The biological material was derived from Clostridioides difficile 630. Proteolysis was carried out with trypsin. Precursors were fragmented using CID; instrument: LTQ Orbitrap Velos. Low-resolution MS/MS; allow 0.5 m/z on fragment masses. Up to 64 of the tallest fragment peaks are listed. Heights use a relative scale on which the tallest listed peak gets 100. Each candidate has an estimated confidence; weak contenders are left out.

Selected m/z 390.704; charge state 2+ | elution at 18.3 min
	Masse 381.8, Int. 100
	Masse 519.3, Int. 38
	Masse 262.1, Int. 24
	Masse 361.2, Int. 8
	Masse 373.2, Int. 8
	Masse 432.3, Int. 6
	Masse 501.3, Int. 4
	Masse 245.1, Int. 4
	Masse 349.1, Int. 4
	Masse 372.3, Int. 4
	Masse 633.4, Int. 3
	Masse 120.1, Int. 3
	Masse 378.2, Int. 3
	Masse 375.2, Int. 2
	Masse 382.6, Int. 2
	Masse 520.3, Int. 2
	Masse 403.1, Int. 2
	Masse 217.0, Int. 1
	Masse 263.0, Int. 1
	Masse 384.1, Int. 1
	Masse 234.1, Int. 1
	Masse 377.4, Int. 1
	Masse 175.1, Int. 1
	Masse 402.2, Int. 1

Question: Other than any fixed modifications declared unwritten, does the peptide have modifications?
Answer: The answer is no.

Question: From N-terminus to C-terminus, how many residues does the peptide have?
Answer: Residues: 7.

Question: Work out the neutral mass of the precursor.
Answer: With 1.00728 as the proton mass, (m/z − 1.00728) × 2 = 779.393 Da.

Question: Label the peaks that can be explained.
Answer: 175.1 is y1 | 234.1 is a2 | 245.1 is b2-17 | 262.1 is b2 | 349.1 is b3 | 361.2 is y3 | 381.8 is parent-18(2+) | 403.1 is b4-17 | 432.3 is y4 | 501.3 is y5-18 | 519.3 is y5 | 520.3 is y5 13C | 633.4 is y6

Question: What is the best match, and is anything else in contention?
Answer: FNSASVR
Confidence in the match: 0.99

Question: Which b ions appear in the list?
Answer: b2 and b3.

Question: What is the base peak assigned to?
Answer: The ion at m/z 381.8 is parent-18(2+), corresponding to the whole peptide after loss of water.

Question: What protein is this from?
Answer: Glycosyltransferase (CD630_02400, Q18CX6), residues 108 to 114.